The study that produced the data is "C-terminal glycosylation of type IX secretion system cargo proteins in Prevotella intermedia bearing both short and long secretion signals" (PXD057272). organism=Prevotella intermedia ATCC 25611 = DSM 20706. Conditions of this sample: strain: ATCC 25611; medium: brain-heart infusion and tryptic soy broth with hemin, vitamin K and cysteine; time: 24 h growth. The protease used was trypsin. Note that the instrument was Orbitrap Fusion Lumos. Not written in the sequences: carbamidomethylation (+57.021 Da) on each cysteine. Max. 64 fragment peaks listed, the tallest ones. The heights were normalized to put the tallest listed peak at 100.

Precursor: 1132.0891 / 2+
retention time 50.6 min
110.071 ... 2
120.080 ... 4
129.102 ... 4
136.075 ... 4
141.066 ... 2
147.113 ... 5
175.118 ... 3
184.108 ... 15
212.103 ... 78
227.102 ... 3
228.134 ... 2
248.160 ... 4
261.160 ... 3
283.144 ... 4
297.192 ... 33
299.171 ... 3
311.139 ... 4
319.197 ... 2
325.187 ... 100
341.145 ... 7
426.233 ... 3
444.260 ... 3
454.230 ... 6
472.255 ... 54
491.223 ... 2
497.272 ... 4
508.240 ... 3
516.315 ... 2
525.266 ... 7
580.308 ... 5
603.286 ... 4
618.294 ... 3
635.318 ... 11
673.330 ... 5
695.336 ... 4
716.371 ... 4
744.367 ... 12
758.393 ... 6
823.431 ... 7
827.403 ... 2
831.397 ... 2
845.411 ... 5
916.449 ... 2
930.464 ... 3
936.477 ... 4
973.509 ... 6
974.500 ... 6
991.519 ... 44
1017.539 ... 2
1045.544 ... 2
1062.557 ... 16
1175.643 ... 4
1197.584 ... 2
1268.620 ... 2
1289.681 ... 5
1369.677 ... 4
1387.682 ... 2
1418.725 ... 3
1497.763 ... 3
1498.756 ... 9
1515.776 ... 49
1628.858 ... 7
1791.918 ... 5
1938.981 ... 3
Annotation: 120.080 = immonium F, 129.102 = y1-H2O, 136.075 = immonium Y, 141.066 = b1, 147.113 = y1, 184.108 = a2, 212.103 = b2, 227.102 = int. PE, 228.134 = int. NL, 248.160 = y2, 261.160 = int. LF, 283.144 = int. FY-CO, 297.192 = a3, 299.171 = int. NLA, 311.139 = int. FY, 319.197 = y3, 325.187 = b3, 341.145 = int. PEN, 444.260 = a4, 454.230 = int. LPEN, 472.255 = b4, 525.266 = int. PENLA, 580.308 = y5, 618.294 = b5-NH3, 635.318 = b5, 673.330 = int. PAKDNF, 695.336 = y6, 758.393 = y14²⁺, 823.431 = y7, 973.509 = y9-H2O, 974.500 = b8, 991.519 = y9, 1017.539 = y18-H2O²⁺, 1062.557 = y10, 1175.643 = y11, 1289.681 = y12, 1418.725 = y13, 1497.763 = y14-H2O, 1498.756 = y14-NH3, 1515.776 = y14, 1628.858 = y15, 1791.918 = y16, 1938.981 = y17
Possible peptides:
#1 (+26.02)-NALFYLPENLAPAKDNFATK, probability 90%
Theoretical neutral mass: 2262.1685 Da; Precursor mass error: -2.1 ppm; Explained intensity: 89%; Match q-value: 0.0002